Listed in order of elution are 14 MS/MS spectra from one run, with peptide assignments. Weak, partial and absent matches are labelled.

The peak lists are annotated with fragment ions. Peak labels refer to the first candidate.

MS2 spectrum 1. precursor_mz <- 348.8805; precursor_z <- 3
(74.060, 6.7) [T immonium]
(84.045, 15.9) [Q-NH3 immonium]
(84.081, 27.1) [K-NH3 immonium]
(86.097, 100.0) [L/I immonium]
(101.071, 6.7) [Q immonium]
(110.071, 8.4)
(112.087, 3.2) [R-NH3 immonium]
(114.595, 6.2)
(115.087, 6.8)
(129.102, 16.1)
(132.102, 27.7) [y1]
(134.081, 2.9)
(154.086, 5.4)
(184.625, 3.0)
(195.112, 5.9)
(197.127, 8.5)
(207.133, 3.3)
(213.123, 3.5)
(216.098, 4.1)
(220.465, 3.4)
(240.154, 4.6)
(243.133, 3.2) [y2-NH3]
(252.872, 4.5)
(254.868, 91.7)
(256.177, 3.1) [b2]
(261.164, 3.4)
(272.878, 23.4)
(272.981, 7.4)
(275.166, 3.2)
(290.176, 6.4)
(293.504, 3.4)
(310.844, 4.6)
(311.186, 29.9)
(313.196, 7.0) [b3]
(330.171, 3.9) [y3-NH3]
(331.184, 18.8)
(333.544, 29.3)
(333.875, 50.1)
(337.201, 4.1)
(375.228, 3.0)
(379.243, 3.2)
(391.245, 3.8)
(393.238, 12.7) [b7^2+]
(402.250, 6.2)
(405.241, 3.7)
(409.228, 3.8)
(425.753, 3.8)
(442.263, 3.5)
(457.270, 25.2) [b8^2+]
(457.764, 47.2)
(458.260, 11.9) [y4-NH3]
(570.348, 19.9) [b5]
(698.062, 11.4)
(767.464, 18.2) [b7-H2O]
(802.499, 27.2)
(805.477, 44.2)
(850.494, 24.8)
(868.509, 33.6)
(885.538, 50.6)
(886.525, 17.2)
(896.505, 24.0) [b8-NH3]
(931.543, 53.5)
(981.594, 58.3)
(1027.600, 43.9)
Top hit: RVGTRKSQL (prob. 90%)
Chemical formula: C43H81N17O13
Calculated mass: 1043.6200 Da
Protein: Porphobilinogen deaminase (HMBS, P08397)
Precursor neutral mass: 1043.620 Da
Residues whose order the peaks leave open: R1-V2, T4-R5, K6-S7

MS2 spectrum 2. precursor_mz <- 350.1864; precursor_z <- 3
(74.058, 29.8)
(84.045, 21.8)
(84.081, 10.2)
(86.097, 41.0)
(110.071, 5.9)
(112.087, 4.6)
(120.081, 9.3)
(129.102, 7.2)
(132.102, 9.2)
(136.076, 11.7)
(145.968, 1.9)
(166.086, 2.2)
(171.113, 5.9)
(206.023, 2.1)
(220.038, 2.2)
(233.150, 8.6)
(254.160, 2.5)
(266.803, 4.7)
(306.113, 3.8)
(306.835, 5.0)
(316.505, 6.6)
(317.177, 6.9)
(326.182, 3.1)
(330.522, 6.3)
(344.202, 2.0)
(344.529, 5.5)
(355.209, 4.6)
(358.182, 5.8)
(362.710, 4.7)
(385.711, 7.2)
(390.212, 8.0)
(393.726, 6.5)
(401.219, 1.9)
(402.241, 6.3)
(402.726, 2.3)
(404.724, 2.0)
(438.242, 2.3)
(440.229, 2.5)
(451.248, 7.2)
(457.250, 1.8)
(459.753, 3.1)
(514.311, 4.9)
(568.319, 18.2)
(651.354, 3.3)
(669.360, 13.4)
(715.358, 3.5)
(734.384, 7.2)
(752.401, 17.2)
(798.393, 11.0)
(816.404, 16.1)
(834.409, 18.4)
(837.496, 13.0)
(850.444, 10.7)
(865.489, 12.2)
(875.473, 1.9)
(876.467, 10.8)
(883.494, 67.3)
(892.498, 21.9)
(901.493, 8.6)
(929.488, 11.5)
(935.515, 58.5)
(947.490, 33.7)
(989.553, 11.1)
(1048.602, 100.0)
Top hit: no reliable match
Precursor neutral mass: 1047.537 Da

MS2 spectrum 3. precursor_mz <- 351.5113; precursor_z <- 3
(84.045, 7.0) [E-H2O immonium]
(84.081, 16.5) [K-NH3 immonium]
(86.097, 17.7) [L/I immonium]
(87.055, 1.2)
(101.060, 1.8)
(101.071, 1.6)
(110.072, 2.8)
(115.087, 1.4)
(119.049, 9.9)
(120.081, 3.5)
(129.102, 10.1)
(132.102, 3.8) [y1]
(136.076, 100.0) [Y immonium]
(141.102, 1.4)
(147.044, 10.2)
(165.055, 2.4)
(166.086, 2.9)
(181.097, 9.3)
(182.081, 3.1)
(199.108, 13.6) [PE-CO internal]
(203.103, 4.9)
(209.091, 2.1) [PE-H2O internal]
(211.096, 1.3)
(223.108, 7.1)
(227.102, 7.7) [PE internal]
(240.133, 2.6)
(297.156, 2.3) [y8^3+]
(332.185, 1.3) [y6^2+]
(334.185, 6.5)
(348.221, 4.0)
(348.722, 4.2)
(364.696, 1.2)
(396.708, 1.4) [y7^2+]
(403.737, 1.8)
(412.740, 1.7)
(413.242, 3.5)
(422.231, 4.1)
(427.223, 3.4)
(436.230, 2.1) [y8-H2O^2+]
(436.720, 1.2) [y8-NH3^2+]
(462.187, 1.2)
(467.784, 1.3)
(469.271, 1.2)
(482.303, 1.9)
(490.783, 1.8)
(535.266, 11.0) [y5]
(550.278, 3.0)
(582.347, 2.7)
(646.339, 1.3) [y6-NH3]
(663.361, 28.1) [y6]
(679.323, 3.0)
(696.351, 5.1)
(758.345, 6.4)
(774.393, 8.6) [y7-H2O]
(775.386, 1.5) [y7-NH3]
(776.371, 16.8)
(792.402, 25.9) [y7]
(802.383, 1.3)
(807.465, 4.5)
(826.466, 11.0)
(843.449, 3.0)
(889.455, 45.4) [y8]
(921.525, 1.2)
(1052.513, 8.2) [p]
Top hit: YPEKSRGCL (prob. 95%)
Chemical formula: C45H73N13O14S
Calculated mass: 1051.5121 Da
Protein: Probable glucose sensor protein SLC5A4 (SLC5A4, Q9NY91)
Precursor neutral mass: 1051.512 Da
Residues whose order the peaks leave open: S5-C8

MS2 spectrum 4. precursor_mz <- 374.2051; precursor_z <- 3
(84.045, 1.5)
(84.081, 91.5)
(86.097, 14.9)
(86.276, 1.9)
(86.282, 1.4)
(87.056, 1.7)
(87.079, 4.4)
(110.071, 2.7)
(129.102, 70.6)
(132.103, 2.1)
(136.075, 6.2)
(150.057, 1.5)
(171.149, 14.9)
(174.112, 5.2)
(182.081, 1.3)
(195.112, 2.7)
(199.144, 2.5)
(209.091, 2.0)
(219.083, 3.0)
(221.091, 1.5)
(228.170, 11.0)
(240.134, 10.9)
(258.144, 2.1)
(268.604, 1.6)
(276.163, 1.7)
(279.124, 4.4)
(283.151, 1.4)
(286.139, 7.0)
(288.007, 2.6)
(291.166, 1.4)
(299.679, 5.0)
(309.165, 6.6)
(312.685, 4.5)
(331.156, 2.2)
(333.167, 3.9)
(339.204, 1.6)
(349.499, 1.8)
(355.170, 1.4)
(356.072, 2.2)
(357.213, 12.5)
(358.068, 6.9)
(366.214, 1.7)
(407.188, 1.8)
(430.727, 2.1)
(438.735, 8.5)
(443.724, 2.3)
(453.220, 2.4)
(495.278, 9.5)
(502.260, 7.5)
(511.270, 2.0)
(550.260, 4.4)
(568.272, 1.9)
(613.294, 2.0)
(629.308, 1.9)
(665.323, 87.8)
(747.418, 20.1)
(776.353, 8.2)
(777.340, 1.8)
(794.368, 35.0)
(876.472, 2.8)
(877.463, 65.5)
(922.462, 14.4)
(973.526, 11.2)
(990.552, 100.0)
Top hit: none found
Precursor neutral mass: 1119.593 Da

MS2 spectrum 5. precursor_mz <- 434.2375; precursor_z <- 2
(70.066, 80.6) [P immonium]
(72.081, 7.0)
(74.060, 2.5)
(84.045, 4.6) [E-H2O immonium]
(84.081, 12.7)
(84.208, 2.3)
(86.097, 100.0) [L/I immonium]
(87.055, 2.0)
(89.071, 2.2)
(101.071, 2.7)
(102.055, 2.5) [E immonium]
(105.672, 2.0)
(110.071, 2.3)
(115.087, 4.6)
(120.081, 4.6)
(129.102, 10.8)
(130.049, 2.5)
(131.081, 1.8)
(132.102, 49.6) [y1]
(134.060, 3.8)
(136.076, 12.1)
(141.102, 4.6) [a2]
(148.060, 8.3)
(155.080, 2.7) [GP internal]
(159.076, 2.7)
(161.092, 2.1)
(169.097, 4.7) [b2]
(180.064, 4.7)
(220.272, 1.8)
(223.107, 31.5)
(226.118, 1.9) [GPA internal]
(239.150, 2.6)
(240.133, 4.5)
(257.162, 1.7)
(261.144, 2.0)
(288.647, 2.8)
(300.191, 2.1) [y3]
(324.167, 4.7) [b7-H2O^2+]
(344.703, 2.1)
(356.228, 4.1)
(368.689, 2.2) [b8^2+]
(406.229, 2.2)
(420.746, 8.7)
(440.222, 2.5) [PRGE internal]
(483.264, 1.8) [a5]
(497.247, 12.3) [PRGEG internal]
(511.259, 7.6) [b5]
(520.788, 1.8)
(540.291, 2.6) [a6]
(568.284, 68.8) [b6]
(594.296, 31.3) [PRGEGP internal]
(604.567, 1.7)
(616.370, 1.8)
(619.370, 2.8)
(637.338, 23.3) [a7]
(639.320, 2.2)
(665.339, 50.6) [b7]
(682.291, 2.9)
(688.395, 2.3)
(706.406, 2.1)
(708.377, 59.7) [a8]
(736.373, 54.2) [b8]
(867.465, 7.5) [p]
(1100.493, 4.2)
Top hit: APRGEGPAI (prob. 70%); or something else (prob. 30%)
Precursor neutral mass: 866.460 Da

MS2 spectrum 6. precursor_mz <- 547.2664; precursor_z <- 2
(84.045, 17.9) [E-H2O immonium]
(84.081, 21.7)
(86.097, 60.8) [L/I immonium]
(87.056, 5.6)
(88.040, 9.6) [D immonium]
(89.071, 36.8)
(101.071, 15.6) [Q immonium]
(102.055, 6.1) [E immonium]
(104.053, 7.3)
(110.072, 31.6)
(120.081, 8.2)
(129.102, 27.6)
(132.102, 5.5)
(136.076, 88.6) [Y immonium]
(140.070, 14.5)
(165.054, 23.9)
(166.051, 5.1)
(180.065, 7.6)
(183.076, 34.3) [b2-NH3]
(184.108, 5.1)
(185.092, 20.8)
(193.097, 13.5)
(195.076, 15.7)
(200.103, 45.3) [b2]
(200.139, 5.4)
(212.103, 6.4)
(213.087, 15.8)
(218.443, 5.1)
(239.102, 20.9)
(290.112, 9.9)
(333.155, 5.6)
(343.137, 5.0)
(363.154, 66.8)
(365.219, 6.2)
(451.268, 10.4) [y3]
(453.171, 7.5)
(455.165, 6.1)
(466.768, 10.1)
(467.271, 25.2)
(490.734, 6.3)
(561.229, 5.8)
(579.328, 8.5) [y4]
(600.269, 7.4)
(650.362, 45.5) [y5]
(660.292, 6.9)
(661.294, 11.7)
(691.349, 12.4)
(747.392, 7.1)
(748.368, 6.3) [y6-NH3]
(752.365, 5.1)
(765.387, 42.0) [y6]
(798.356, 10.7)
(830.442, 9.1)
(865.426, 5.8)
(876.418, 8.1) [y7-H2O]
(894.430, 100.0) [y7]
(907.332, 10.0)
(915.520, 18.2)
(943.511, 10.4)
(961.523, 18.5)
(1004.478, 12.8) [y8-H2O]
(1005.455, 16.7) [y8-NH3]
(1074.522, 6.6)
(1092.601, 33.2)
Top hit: AQEDAQRLY (prob. 98%)
Chemical formula: C46H72N14O17
Calculated mass: 1092.5200 Da
Protein: Annexin A7 (ANXA7, P20073)
Precursor neutral mass: 1092.518 Da
Residues whose order the peaks leave open: A1-Q2, R7-Y9

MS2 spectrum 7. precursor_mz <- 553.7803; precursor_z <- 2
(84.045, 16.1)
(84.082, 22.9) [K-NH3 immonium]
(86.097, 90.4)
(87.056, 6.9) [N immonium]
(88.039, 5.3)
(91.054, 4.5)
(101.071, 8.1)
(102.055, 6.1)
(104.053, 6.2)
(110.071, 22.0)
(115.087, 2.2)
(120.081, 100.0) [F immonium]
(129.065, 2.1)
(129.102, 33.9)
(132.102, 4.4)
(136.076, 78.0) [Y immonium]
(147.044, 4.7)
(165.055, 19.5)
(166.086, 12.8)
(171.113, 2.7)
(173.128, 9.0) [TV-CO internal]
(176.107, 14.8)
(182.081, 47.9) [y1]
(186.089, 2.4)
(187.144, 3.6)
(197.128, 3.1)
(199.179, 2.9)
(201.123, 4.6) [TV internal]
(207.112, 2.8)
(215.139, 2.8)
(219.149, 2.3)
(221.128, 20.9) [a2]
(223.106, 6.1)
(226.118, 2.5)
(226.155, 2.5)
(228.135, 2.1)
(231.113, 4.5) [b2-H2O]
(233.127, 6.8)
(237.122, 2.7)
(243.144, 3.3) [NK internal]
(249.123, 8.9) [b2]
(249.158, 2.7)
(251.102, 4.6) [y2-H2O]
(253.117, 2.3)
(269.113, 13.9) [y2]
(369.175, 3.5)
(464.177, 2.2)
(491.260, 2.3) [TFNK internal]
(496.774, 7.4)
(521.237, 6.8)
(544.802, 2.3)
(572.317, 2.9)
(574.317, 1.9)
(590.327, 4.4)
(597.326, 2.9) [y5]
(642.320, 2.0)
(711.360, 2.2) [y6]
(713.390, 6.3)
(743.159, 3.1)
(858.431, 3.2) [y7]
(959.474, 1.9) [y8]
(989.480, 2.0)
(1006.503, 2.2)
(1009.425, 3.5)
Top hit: FTFNKTVSY (prob. 95%)
Chemical formula: C53H75N11O15
Calculated mass: 1105.5444 Da
Protein: CUB and sushi domain-containing protein 1 (CSMD1, Q96PZ7)
Precursor neutral mass: 1105.546 Da
Residues whose order the peaks leave open: K5-V7

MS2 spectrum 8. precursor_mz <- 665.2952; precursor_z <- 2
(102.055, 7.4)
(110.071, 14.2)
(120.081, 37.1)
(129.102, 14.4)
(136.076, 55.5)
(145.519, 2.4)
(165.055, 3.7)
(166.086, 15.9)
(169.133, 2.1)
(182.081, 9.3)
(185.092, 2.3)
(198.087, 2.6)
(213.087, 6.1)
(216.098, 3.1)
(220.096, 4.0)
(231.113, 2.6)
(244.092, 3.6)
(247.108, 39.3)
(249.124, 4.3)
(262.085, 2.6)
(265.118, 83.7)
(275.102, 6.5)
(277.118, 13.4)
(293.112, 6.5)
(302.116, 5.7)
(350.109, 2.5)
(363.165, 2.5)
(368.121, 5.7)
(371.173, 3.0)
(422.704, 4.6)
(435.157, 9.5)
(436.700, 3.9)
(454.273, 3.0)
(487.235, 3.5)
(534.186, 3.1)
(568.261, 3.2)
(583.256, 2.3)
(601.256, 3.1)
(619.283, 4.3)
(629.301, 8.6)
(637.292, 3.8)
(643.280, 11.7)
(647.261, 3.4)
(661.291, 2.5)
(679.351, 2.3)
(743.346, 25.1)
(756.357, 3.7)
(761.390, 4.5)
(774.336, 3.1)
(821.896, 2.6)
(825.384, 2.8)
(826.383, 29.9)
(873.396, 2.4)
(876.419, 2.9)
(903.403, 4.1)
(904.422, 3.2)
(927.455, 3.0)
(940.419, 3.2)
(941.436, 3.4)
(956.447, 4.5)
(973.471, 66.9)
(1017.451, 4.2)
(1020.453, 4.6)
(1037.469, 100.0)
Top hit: no confident match
Precursor neutral mass: 1328.576 Da

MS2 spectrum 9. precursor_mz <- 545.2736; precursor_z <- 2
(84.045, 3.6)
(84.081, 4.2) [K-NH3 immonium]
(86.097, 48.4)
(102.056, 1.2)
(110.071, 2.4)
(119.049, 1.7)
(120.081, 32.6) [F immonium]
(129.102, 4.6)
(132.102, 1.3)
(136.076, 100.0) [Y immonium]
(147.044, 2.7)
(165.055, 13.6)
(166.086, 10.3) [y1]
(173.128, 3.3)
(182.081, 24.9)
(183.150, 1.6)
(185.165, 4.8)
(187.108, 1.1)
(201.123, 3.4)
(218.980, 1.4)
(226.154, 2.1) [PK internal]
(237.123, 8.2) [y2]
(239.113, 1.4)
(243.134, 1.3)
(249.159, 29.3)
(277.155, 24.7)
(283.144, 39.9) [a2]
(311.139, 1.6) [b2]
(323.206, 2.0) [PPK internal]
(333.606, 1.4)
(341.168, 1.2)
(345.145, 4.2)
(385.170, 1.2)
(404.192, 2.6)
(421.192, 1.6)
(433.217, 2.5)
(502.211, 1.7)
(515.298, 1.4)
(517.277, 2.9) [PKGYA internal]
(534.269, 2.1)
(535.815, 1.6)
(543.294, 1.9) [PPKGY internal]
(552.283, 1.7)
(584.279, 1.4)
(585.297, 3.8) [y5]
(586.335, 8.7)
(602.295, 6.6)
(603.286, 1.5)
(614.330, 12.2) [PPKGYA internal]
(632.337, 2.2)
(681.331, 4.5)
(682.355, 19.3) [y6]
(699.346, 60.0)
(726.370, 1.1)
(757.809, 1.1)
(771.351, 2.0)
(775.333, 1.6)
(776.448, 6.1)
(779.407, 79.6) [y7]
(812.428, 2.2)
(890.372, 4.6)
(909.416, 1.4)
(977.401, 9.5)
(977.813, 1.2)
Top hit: YFPPKGYAF (prob. 70%); or something else (prob. 30%)
Precursor neutral mass: 1088.533 Da

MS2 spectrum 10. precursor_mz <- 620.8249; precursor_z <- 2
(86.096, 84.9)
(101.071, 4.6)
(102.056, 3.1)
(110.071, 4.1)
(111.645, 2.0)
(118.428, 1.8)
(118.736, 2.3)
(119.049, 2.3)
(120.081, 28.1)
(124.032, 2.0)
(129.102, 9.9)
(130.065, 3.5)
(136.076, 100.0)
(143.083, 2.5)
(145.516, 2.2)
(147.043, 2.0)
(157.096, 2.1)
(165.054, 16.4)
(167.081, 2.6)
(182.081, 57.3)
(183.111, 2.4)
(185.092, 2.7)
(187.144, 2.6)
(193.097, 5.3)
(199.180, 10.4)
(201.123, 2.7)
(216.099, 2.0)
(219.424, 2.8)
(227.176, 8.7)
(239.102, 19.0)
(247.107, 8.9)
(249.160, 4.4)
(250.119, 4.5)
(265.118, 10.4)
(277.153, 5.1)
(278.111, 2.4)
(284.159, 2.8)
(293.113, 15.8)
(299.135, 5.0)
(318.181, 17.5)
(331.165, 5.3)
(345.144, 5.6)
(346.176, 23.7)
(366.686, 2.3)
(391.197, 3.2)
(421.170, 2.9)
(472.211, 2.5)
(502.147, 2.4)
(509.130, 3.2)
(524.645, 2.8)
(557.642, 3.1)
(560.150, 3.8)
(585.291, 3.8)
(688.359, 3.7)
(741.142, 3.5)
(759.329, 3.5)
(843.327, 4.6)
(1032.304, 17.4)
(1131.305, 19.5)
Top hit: no confident match
Precursor neutral mass: 1239.635 Da

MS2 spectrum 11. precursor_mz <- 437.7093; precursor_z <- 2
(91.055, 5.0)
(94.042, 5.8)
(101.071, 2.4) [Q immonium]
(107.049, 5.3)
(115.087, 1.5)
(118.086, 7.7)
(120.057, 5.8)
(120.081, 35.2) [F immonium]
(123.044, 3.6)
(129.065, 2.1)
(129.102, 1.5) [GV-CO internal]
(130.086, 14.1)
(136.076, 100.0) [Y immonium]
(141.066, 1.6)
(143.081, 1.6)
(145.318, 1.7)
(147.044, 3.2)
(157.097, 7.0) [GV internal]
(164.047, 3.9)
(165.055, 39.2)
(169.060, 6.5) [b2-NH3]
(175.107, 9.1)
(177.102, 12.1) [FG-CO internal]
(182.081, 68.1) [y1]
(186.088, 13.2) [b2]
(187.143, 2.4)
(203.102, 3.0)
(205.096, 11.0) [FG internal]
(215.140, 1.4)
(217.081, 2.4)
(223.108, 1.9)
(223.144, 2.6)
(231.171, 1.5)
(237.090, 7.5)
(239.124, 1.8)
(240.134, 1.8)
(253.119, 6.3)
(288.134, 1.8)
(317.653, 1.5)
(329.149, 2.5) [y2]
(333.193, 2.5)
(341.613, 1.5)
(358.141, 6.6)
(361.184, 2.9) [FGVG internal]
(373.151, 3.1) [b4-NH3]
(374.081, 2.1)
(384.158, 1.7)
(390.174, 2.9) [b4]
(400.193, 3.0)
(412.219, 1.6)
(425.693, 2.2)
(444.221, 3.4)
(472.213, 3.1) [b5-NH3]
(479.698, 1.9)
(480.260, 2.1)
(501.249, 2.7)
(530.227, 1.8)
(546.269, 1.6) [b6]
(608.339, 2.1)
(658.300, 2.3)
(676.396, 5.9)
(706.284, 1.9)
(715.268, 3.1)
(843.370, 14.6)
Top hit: GQFGVGFY (prob. 70%); or something else (prob. 30%)
Precursor neutral mass: 873.404 Da

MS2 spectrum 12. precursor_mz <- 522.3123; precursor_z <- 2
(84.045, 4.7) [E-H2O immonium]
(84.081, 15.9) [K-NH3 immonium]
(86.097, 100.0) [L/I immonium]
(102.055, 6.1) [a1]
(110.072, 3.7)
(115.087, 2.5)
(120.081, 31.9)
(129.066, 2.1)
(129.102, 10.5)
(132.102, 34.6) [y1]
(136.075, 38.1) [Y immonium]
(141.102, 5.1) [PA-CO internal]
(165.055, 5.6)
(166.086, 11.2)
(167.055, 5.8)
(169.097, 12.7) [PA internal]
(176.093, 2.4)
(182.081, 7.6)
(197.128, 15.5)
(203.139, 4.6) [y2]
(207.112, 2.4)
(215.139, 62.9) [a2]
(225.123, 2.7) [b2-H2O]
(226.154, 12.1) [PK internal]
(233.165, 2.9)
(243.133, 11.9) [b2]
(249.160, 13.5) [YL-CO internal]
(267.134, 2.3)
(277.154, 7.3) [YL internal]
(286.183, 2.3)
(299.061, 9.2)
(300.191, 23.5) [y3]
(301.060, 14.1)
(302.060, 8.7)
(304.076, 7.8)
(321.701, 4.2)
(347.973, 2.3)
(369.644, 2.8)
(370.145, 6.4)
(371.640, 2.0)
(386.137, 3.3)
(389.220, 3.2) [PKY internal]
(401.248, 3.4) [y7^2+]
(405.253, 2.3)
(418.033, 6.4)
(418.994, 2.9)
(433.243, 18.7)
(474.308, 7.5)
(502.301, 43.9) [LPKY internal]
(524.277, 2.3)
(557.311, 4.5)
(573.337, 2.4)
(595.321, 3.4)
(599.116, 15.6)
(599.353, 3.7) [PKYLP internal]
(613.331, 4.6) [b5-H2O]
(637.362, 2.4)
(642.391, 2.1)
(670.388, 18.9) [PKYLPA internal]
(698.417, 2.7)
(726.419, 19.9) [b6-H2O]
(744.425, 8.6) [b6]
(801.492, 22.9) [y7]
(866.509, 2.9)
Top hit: ELPKYLPAL (prob. 65%); or something else (prob. 35%)
Precursor neutral mass: 1042.610 Da

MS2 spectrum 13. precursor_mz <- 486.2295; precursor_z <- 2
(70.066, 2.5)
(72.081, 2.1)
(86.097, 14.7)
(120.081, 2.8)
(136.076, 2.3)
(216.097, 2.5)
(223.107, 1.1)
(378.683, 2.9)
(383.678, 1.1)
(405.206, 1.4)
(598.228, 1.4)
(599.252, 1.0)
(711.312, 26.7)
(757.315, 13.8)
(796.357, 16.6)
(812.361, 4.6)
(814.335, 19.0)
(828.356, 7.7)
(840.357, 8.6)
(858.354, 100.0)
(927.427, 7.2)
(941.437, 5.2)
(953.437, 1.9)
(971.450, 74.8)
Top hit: no confident match
Precursor neutral mass: 970.444 Da

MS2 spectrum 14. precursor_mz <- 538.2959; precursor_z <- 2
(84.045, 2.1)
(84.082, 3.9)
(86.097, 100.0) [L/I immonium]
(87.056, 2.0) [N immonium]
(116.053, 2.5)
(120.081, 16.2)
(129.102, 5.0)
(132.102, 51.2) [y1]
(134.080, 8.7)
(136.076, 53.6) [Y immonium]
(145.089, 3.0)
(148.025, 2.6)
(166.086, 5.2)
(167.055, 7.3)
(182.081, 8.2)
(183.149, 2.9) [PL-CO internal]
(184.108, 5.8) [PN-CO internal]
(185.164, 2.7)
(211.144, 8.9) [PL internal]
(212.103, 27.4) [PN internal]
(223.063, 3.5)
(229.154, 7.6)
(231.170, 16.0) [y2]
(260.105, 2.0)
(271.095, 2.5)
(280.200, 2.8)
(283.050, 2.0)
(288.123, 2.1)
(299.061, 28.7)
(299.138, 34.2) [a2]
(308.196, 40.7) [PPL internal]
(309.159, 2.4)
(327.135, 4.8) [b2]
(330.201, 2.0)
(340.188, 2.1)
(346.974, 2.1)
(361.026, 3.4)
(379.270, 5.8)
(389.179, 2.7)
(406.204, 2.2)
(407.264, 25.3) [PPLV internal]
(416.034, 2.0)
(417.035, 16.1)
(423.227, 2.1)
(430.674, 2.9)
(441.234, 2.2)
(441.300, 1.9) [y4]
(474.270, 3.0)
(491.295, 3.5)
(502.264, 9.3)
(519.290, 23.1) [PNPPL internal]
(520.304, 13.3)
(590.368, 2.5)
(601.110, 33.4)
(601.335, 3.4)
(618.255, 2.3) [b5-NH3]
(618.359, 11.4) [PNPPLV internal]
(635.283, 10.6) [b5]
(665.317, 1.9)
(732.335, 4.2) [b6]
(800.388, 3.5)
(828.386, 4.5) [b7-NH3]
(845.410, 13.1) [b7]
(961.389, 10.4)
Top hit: YYPNPPLVL (prob. 75%); or something else (prob. 25%)
Precursor neutral mass: 1074.577 Da

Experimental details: The sample material stems from Homo sapiens. There was no protease digestion in this experiment. Spectrometer: orbitrap.